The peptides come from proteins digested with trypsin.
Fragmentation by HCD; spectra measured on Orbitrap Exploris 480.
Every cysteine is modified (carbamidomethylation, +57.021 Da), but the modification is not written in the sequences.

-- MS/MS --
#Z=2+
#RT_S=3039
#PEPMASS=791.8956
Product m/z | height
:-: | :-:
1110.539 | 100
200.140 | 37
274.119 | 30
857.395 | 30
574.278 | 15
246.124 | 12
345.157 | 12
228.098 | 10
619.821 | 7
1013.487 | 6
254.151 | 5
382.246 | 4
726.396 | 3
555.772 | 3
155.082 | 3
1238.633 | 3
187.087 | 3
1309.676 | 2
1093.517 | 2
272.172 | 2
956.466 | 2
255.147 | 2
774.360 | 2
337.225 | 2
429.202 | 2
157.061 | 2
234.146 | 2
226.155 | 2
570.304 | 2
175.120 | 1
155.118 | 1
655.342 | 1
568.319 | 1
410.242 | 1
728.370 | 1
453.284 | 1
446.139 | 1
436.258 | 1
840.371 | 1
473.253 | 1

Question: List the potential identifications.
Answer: SWAKPGVPADACAPR, probability 99%

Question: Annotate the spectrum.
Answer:
y11+: 1110.539
int. AK: 200.140
b2+: 274.119
y8+: 857.395
y5+: 574.278
a2+: 246.124
b3+: 345.157
y12++: 619.821
y10+: 1013.487
int. PGV: 254.151
int. KPGV: 382.246
b7+: 726.396
y11++: 555.772
int. PG: 155.082
y12+: 1238.633
y13+: 1309.676
y11-NH3+: 1093.517
y2+: 272.172
y9+: 956.466
y2-NH3+: 255.147
y8++: 429.202
int. KP: 226.155
b5+: 570.304
y1+: 175.120
y13++: 655.342
y8-NH3+: 840.371
b4+: 473.253